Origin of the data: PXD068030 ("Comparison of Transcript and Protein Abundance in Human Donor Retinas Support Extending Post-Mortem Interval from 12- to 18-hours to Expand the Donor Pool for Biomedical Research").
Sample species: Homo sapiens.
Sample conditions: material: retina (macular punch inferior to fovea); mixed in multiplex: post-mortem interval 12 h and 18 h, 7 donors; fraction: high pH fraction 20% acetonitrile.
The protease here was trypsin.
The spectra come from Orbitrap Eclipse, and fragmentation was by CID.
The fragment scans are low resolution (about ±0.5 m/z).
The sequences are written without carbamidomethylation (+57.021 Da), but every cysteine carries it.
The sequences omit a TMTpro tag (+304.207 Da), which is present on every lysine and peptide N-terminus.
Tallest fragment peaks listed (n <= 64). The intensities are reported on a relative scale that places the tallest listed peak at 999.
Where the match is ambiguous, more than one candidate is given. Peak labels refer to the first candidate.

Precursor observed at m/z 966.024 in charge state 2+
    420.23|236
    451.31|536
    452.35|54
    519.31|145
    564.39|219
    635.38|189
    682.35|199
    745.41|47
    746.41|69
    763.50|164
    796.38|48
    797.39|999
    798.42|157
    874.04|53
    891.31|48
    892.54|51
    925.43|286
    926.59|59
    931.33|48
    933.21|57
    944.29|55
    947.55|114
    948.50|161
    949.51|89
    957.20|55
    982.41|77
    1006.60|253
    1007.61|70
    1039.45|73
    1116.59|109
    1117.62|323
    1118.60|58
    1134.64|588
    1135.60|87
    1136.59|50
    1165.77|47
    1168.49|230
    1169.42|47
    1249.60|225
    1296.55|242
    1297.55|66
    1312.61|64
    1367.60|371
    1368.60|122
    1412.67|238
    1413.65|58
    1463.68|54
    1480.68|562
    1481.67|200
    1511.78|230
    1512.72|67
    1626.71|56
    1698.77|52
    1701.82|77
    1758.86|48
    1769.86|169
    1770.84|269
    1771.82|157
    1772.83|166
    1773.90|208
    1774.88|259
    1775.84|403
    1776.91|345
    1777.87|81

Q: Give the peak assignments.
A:
ion	m/z
b1	420.23
y1	451.31
y1 M+1	452.35
b2	519.31
y2	564.39
y3	635.38
b3	682.35
y4-H2O	745.41
y4-NH3	746.41
y4	763.50
b4	797.39
b4 M+1	798.42
y5	892.54
b5	925.43
b5 M+1	926.59
y6	949.51
precursor-H2O++	957.20
b6	982.41
y7	1006.60
y7 M+1	1007.61
b7	1039.45
y8-H2O	1116.59
y8-NH3	1117.62
y8-NH3 M+1	1118.60
y8	1134.64
y8 M+1	1135.60
b8	1168.49
b8 M+1	1169.42
y9	1249.60
b9	1296.55
b9 M+1	1297.55
b10	1367.60
b10 M+1	1368.60
y10	1412.67
y10 M+1	1413.65
b11-NH3	1463.68
b11	1480.68
b11 M+1	1481.67
y11	1511.78
y11 M+1	1512.72

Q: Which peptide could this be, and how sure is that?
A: DVYDQGGEQAIK (prob. 99%)

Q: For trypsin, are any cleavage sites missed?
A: Count: 0.